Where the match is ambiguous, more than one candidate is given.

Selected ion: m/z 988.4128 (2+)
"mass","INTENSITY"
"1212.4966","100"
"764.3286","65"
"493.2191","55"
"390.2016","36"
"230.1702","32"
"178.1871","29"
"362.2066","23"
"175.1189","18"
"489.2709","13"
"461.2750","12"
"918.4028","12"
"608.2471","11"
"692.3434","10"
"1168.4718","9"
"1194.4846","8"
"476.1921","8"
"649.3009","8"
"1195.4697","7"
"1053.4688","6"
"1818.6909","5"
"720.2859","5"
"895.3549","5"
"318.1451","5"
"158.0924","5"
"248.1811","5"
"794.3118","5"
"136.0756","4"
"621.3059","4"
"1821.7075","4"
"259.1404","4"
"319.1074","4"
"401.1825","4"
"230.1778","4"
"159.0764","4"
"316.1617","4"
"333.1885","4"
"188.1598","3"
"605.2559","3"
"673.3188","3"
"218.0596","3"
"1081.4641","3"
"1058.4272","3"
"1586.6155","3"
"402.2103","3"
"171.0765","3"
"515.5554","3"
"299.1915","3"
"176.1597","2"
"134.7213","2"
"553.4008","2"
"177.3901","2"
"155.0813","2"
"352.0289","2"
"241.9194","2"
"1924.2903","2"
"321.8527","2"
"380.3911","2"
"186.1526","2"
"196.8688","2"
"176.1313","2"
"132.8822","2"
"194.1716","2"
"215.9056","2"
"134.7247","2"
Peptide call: (tmt)-C(cam)VC(cam)DPGYTGEDC(cam)GTR (prob. 99%)
PTMs: a TMT 6/10/11-plex tag on the N-terminus, carbamidomethylation on C1, carbamidomethylation on C3 and carbamidomethylation on C12 | Chemical formula: C75[13C]4H123N22[15N]O30S3 | Monoisotopic mass: 1974.8073 Da | Precursor error: +1.9 ppm | Intensity explained: 79% | Bonds covered: 11 of 14 | Species: Homo sapiens | Precursor neutral mass: 1974.811 Da | Residues the ladder does not order: P5-G6, G9-E10, G13-T14
Fragment assignments: y1 175.1189 | y3 333.1885 | y4 493.2191 | y5 608.2471 | y7 794.3118 | y8 895.3549 | y9 1058.4272 | y11 1212.4966 | y14 1586.6155 | b1 390.2016 | b2 489.2709 | b3 649.3009 | b4 764.3286 | b6 918.4028 | b7 1081.4641 | y1-NH3 158.0924 | y2-NH3 259.1404 | y3-NH3 316.1617 | y4-NH3 476.1921 | y11-H2O 1194.4846 | y11-NH3 1195.4697 | a1 362.2066 | a2 461.2750 | a3 621.3059 | a7 1053.4688 | internal PG 155.0813 | internal TG 159.0764 | internal C(cam)G 218.0596 | internal PGY 318.1451 | internal C(cam)GT 319.1074 | internal PGYTGE 605.2559 | imm(Y) 136.0756 | whole tag 230.1702

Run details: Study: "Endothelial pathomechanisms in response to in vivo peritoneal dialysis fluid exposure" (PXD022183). The origin of the sample is Homo sapiens. Peptides were produced with trypsin as the protease. The mass spectrometer used was Q Exactive, with HCD as the fragmentation method.